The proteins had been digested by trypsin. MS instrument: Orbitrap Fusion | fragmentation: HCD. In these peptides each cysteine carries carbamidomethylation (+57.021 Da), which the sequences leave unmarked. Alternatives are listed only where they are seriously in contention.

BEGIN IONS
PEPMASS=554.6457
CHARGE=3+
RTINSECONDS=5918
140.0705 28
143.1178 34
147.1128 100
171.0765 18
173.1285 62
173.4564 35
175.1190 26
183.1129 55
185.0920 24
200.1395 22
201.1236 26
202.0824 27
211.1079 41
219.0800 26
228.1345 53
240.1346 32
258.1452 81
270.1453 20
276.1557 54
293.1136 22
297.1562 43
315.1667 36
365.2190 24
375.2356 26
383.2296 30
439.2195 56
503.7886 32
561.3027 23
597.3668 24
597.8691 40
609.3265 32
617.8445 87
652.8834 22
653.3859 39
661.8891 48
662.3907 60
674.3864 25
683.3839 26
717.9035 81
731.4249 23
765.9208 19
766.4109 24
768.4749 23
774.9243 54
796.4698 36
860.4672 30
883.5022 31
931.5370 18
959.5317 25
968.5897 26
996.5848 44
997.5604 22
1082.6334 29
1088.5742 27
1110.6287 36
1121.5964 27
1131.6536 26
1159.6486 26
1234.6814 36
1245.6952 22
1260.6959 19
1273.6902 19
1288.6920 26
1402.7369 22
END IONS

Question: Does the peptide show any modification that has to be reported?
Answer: The answer is no.

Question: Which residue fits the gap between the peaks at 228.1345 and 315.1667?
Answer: Gap of 87.0322 observed, consistent with residue mass 87.0320 for serine (S).

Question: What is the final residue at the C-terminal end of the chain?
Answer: The residue is lysine (K).

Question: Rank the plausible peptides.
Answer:
1. INSIIDRIQGLYEK (very strong, 99%)

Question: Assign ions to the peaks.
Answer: {"y1+": 147.11, "int. SI-CO": 173.13, "int. SI-H2O": 183.11, "a2+": 200.14, "int. SI": 201.12, "int. NS": 202.08, "b2-NH3+": 211.11, "b2+": 228.13, "y2-H2O+": 258.15, "y2+": 276.16, "int. YE": 293.11, "b3-H2O+": 297.16, "b3+": 315.17, "y3+": 439.22, "y8++": 503.79, "y9++": 561.30, "y5+": 609.33, "y10++": 617.84, "y11++": 674.39, "y12++": 717.90, "y13-H2O++": 765.92, "y13-NH3++": 766.41, "y13++": 774.92, "a10+": 1082.63, "b10+": 1110.63, "y9+": 1121.60, "y10+": 1234.68}